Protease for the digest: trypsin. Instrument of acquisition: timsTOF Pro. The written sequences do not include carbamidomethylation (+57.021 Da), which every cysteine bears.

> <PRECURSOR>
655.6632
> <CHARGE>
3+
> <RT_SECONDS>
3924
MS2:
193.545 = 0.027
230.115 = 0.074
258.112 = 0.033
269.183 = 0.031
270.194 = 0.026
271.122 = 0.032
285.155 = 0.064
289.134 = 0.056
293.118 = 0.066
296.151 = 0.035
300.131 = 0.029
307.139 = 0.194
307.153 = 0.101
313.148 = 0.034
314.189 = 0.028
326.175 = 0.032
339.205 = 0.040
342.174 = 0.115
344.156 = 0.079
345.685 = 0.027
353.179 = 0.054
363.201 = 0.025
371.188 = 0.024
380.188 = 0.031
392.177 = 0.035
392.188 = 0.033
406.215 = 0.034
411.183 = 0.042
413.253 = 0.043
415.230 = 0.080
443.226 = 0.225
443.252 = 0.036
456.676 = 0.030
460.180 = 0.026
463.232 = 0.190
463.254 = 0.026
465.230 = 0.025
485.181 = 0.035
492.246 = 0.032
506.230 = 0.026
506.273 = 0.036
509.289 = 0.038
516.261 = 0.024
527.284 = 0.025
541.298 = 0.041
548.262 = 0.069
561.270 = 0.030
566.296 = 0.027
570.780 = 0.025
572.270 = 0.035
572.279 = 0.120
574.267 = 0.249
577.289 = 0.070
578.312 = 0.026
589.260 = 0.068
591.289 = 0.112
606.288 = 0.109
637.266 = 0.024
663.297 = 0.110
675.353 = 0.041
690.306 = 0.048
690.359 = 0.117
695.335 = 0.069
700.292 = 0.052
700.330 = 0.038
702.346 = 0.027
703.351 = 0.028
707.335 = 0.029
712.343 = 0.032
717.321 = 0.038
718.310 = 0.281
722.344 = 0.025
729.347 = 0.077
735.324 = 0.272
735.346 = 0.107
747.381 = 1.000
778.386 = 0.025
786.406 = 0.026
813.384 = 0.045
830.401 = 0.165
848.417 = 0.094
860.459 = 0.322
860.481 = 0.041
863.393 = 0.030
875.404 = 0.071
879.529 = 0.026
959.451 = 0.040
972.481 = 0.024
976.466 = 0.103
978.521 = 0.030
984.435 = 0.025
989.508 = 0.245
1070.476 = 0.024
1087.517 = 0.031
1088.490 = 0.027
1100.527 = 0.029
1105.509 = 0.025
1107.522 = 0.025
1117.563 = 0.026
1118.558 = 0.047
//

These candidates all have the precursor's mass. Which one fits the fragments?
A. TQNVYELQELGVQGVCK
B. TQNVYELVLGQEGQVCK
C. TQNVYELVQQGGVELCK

Candidate A. Matching the b and y ions to the spectrum gives 19 for A, 11 for B and 9 for C.

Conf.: 0.99
Ions assigned: y7 at 747.381, y8 at 860.459, b6-NH3 at 718.310, b6 at 735.324, y5-NH3 at 574.267, y9 at 989.508, b4 at 443.226, y2 at 307.139, y4 at 463.232, b7-H2O at 830.401, y6 at 690.359, QNV internal at 342.174, y5 at 591.289, b5 at 606.288, b8 at 976.466, b7 at 848.417, a4 at 415.230, b3 at 344.156, b2 at 230.115, b5-NH3 at 589.260, GVQ internal at 285.155, y2-H2O at 289.134, b8-NH3 at 959.451, b6-H2O at 717.321, y5 2+ at 296.151, y3 at 406.215, b9-H2O at 1087.517, a6 at 707.335, y10-NH3 at 1100.527, y6 2+ at 345.685, b9-NH3 at 1088.490, y10 at 1117.563, b9 at 1105.509, y9-NH3 at 972.481